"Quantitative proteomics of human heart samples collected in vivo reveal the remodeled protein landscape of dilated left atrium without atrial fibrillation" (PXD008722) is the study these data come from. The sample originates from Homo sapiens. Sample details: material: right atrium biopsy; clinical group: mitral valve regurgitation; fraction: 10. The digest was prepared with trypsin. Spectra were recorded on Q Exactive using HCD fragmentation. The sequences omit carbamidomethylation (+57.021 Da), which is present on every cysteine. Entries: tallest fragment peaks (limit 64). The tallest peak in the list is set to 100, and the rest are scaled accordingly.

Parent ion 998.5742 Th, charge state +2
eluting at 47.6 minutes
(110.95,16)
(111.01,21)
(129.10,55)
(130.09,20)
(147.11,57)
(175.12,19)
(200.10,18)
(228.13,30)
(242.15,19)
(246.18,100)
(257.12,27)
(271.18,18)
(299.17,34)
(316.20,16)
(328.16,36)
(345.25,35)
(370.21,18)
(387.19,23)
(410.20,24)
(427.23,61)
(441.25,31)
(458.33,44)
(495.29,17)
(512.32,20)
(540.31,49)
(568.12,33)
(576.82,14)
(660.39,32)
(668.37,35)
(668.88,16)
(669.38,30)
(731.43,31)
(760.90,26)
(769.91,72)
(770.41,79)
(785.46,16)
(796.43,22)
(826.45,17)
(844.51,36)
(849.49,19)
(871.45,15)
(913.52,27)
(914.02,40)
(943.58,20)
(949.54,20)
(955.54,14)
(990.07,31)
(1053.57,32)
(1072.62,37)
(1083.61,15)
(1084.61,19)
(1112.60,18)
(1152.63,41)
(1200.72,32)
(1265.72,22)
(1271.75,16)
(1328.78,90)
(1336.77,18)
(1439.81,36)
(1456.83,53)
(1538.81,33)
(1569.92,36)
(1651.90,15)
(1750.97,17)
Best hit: VAGAQIQGAKEVLASDLVVK, 0.99
Chemical formula: C88H154N24O28
Precursor error: -1.3 ppm
Intensity explained: 86%
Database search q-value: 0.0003
From protein: NAD(P) transhydrogenase, mitochondrial (NNT, Q13423)
Position in protein: 108-127
Organism: Homo sapiens
Neutral mass: 1995.134 Da
Fragment matches: y1 147.11, y2 246.18, y3 345.25, y4 458.33, y6 660.39, y7 731.43, y8 844.51, y9 943.58, y10 1072.62, y11 1200.72, y12 1271.75, y13 1328.78, y14 1456.83, y15 1569.92, y15^2 785.46, y16^2 849.49, y18^2 913.52, b3 228.13, b4 299.17, b5 427.23, b6 540.31, b7 668.37, b9 796.43, b11 1053.57, b12 1152.63, b12^2 576.82, b13 1265.72, b14^2 668.88, b16 1538.81, b16^2 769.91, b17 1651.90, b17^2 826.45, b18 1750.97, y1-H2O 129.10, y1-NH3 130.09, y14-NH3 1439.81, b5-NH3 410.20, b16-H2O^2 760.90, a4 271.18, a6 512.32, precursor-NH3^2 990.07, int(AQ) 200.10, int(QI) 242.15, int(GAQ) 257.12, int(AGAQ) 328.16, int(QIQ) 370.21, int(LASD) 387.19, int(AQIQ) 441.25, b16^2 M+1 770.41, y18^2 M+1 914.02